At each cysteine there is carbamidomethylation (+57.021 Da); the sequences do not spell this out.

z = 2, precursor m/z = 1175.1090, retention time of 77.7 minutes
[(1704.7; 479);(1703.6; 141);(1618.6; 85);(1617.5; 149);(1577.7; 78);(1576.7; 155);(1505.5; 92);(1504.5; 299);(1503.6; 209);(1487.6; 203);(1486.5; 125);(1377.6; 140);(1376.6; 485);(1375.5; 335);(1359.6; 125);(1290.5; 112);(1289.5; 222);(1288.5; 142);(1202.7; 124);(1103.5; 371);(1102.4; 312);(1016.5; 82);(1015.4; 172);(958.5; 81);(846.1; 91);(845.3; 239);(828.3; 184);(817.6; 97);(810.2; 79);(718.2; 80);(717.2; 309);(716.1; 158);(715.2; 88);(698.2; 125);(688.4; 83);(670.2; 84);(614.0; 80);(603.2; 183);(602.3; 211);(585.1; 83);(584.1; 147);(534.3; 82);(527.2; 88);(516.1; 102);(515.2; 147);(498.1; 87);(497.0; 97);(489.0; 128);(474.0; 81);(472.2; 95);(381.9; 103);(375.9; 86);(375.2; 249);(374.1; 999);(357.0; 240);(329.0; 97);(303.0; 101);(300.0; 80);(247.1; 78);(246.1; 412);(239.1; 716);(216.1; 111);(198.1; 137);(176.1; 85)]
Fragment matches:
- y(3), 374.1
- y(13), 1375.5
- y(10), 1102.4
- y(6), 717.2
- b(16), 1504.5
- b(4)-H2O or y(3)-NH3, 357.0
- y(7), 845.3
- y(5), 602.3
- y(14), 1503.6
- b(16)-NH3, 1487.6
- b(9)-H2O or y(7)-NH3, 828.3
- y(9), 1015.4
- b(6)-H2O, 515.2
- y(5)-H2O, 584.1
- y(12), 1288.5
- y(16), 1703.6
- y(4), 489.0
- b(16)-H2O or y(14)-NH3, 1486.5
- y(2), 303.0
- b(16) isotope, 1505.5
- b(8)-H2O, 715.2
- y(13) 2+, 688.4
- y(9) isotope, 1016.5
- y(8), 958.5
- y(6) isotope, 718.2
- b(3)-H2O, 300.0
Peptide candidates:
* DTTGTGLSLQSSVSGIQDIDARK (99%)
PTMs: none | Precursor mass error: +9.1 ppm | Protein match: Uncharacterized protein ORF127 (ORF127, F1D1F0)

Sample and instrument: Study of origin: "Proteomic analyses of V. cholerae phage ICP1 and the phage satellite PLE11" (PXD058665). Species listed for the study: Vibrio cholerae O1 biovar El Tor str. N16961 and Vibrio phage ICP1_2006_E. Sample details: strain: ICP1_2006_Dha_E deltaCRISPR deltacas2-3; material: purified ICP1 virions; genotype: PLE-negative host; treatment: infection with ICP1_2006_Dha_E deltaCRISPR deltacas2-3 at MOI 2.5. Proteins were subjected to digestion with trypsin. Data were collected with HCD fragmentation on Orbitrap Fusion Lumos. The fragment scans are low resolution (about ±0.5 m/z).